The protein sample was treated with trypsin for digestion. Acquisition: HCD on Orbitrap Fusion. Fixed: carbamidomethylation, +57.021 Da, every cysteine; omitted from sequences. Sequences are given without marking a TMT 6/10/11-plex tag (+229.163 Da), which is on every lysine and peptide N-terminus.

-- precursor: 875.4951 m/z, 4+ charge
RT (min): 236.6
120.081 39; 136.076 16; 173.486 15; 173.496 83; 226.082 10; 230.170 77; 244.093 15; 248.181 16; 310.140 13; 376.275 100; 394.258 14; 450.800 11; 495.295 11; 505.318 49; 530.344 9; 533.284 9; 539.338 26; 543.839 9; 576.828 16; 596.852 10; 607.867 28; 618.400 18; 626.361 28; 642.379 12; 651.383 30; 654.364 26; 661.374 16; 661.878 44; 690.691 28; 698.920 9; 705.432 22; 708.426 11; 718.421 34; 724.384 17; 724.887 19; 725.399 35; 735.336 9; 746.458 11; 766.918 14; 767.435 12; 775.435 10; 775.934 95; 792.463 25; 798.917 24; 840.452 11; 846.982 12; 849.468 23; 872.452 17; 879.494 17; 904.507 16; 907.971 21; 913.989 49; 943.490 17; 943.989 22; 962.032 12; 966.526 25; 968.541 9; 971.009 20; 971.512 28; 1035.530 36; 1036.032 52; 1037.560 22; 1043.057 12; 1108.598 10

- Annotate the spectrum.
  120.081 F immonium, 136.076 Y immonium, 230.170 whole tag, 376.275 y1, 394.258 b3²⁺, 450.800 b4²⁺, 505.318 y2, 543.839 b5²⁺, 607.867 b6²⁺, 642.379 b7-H2O²⁺, 651.383 b7²⁺, 698.920 b8-H2O²⁺, 746.458 y4, 904.507 y11²⁺, 1043.057 y13²⁺

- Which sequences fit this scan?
  AKELWQSIYNLEAEKFDLQEK (98%)

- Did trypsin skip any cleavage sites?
  2 altogether: after K2 and K15.

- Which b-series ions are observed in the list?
  b3, b4, b5, b6 and b7.